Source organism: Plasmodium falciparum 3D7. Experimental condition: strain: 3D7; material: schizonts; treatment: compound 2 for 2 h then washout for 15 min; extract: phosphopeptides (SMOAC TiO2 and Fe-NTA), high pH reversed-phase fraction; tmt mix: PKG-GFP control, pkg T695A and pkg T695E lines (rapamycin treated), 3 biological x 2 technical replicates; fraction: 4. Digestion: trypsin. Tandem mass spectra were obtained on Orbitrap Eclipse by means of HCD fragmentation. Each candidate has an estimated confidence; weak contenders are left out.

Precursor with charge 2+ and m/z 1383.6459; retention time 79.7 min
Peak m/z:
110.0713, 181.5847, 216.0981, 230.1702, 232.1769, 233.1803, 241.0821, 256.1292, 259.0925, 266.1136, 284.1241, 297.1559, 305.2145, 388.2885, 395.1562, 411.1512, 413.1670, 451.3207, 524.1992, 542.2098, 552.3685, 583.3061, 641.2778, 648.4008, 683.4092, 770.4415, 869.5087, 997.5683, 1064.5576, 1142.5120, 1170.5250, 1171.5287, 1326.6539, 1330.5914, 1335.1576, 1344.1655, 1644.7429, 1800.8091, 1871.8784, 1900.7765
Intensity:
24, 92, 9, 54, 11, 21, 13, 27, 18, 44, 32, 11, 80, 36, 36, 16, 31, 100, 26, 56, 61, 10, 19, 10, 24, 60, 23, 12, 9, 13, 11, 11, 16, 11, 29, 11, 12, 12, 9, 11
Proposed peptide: (ac)-AS(ph)TEEVSQERSENSIQVSMTK(tmtpro)
P(correct): 0.55
Next best: (ac)-AST(ph)EEVSQERSENSIQVSMTK(tmtpro) (confidence 0.45)
Source protein: Endonuclease ALBA3 (ALBA3, Q8IJX8)
Protein's organism: Plasmodium falciparum
Matched peaks (best match):
ion	m/z
y_1	451.3207
y_2	552.3685
y_3	683.4092
y_4	770.4415
y_5	869.5087
y_6	997.5683
b_3-H3PO4	284.1241
b_4-H3PO4	413.1670
b_5-H3PO4	542.2098
b_6-H3PO4	641.2778
whole tag	305.2145